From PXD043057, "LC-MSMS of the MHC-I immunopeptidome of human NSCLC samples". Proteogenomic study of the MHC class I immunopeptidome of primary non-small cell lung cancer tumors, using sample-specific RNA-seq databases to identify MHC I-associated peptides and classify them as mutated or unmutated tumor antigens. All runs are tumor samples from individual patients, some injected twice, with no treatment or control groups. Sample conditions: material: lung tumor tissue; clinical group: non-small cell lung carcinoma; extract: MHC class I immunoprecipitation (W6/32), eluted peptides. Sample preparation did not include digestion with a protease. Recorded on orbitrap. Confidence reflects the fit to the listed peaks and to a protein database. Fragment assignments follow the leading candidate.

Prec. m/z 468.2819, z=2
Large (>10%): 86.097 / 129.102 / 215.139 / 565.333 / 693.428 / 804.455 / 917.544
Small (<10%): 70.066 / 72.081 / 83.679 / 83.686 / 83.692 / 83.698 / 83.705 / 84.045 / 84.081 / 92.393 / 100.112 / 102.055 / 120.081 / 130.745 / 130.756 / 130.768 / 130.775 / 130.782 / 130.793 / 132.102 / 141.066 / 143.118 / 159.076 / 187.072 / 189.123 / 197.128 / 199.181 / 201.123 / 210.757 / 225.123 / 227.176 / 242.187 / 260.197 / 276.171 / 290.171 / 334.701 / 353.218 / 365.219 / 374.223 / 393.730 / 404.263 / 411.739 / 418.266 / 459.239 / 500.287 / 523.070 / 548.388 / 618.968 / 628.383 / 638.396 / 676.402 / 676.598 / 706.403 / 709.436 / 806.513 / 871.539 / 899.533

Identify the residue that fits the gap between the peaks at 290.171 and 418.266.
The peaks are 128.095 apart, matching lysine (K) with residue mass 128.095.

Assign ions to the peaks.
693.428 = y6, 565.333 = y5, 86.097 = L/I immonium, 215.139 = a2, 804.455 = b7, 676.402 = y6-NH3, 806.513 = y7, 418.266 = y4, 189.123 = y2, 84.081 = K-NH3 immonium, 132.102 = y1, 500.287 = b4-H2O, 393.730 = b7-H2O 2+, 628.383 = b5-H2O, 290.171 = y3, 365.219 = b6-H2O 2+, 102.055 = a1, 225.123 = b2-H2O, 84.045 = E-H2O immonium, 404.263 = internal KFK, 120.081 = F immonium, 201.123 = y4-NH3 2+, 353.218 = b3-H2O, 374.223 = b6 2+

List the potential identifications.
ELKFKTGL
Confidence: very high
Runners-up: n/a

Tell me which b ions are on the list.
b6 and b7.

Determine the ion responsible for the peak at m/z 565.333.
The peak at m/z 565.333 belongs to y5, i.e. the last 5 residues (FKTGL), charge 1+.

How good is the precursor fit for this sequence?
Calculated m/z 468.2817 implies an error of +0.5 ppm.